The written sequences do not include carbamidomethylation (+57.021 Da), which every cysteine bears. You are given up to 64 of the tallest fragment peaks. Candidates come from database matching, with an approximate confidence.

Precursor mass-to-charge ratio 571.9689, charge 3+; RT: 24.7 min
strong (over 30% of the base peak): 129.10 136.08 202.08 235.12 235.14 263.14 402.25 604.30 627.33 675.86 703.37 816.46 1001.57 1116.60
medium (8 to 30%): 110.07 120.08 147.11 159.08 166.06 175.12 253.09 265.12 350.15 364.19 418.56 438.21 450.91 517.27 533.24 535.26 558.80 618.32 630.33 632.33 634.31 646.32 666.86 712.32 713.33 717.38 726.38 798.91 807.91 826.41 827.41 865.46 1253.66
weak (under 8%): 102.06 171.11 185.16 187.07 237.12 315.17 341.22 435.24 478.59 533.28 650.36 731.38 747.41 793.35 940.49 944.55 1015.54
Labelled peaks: 110.07 = imm(H) | 136.08 = imm(Y) | 175.12 = y1+ | 235.12 = internal PH | 235.14 = a2+ | 237.12 = internal YT-CO | 253.09 = internal HD | 263.14 = b2+ | 265.12 = internal YT | 350.15 = internal PHD | 364.19 = b3+ | 402.25 = y3+ | 438.21 = internal HDGK | 450.91 = y12+++ | 517.27 = y4+ | 535.26 = internal PHDGK | 558.80 = y10++ | 604.30 = y5+ | 618.32 = y11-H2O++ | 627.33 = y11++ | 666.86 = y12-H2O++ | 675.86 = y12++ | 703.37 = y6+ | 713.33 = b6+ | 717.38 = y13-H2O++ | 726.38 = y13++ | 798.91 = y14-H2O++ | 807.91 = y14++ | 816.46 = y7+ | 944.55 = y8+ | 1001.57 = y9+ | 1116.60 = y10+ | 1253.66 = y11+
Best match: VYTPHDGKLVSDINR
Match confidence: 99%
Molecular formula: C75H120N22O24; Theoretical neutral mass: 1712.8846 Da; Matched intensity: 75%; Neutral mass: 1712.885 Da

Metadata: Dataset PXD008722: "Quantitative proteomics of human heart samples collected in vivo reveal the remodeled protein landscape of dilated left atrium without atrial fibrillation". The sample under study is from Homo sapiens. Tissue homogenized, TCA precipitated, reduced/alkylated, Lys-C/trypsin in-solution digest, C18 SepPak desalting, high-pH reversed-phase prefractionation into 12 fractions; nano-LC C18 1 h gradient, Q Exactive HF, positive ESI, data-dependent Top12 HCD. Sample conditions: material: right atrium biopsy; clinical group: mitral valve regurgitation; fraction: 1. Digestion: trypsin. Fragmented using HCD.